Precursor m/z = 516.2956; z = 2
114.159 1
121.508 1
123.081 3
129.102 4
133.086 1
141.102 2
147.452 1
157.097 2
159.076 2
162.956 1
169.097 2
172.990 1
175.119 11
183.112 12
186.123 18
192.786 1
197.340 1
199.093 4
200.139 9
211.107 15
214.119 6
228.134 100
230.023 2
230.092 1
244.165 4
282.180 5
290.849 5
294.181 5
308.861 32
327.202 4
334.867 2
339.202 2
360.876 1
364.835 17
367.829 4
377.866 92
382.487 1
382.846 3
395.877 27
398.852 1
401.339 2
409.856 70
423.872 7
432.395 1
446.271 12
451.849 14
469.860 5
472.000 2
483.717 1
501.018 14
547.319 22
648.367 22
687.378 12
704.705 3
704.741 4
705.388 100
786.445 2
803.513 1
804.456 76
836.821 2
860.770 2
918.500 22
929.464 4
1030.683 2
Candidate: INVGTTGTIR (0.99)
Modified residues: none | Elemental formula: C43H78N14O15 | Calculated mass: 1030.5771 Da | Explained intensity: 54% | Bond coverage: 7 of 9 | Protein: IMP dehydrogenase subunit (guaB, P73853) | Protein positions: 315-324 | Protein's organism: Synechocystis sp. | Residues whose order the peaks leave open: G7-I9
Fragment annotation: y1 = 175.119, y4 = 446.271, y5 = 547.319, y6 = 648.367, y7 = 705.388, y8 = 804.456, y9 = 918.500, b2 = 228.134, b3 = 327.202, y7-H2O = 687.378, y8-H2O = 786.445, b2-NH3 = 211.107, a2 = 200.139, int. VG-CO = 129.102, int. VG = 157.097, int. GT = 159.076, int. NV-CO = 186.123, int. NV = 214.119

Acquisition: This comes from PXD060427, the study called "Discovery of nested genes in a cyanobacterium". Organism of origin: Synechocystis sp. PCC 6803. The study combined ribosome profiling and deep proteomics to identify nested genes in the cyanobacterium Synechocystis sp. PCC 6803. FLAG-tagged proteins, including nested-gene products and their host-gene products, with sfGFP-FLAG as control, were expressed from a rhamnose-inducible plasmid and subjected to anti-FLAG co-immunoprecipitation in triplicate. High-density culture, rhamnose induction 24 h, bead lysis, DDM solubilisation, anti-FLAG M2 co-IP, FLAG peptide elution; Lys-C/trypsin digestion, StageTip cleanup; EASY-nLC 1200 C18 36 min gradient, Q Exactive HF DDA top7 HCD. Experimental condition: strain: PCC 6803 wild type; material: cells; genotype: wild type carrying rhamnose-inducible FLAG-tagged protein plasmid; medium: CD medium, high-density cultivation; time: 24 h after rhamnose induction; extract: anti-FLAG co-immunoprecipitation eluate. Proteins were proteolysed with trypsin. What were the spectra measured on? Q Exactive HF. Where isotope peaks gave a fragment's charge, it was converted to its singly charged m/z.